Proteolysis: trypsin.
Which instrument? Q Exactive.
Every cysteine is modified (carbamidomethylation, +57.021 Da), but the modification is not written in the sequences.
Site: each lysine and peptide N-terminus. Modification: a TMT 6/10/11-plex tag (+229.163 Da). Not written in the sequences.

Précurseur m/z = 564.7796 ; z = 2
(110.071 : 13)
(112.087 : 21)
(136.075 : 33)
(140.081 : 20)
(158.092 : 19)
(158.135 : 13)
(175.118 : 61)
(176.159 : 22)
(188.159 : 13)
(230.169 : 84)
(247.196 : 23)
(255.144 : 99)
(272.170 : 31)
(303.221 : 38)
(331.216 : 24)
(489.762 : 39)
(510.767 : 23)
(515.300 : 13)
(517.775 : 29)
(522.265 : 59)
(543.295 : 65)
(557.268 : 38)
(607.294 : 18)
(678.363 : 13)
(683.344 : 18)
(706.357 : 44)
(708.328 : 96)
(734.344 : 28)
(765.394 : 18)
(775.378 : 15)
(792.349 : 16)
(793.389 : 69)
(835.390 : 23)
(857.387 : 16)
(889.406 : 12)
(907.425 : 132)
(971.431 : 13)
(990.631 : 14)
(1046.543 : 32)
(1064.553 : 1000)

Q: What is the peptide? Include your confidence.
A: TM(+15.99)EYSPR
Certainty: 0.98

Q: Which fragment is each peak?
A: 175.118 (y1); 272.170 (y2); 522.265 (y4); 331.216 (b1); 607.294 (b3); 857.387 (b5); 158.092 (y1-NH3); 255.144 (y2-NH3); 734.344 (y6-CH4SO); 543.295 (b3-CH4SO); 706.357 (b4-CH4SO); 793.389 (b5-CH4SO); 303.221 (a1); 112.087 (R-NH3 immonium); 136.075 (Y immonium); 230.169 (cleaved tag)

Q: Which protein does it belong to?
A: Kazal-like domain-containing protein (NEMVEDRAFT_v1g2890, A7S1Y7), residues 106 to 112 (other genes whose proteins hold it: 1).

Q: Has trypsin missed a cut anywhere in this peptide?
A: Zero.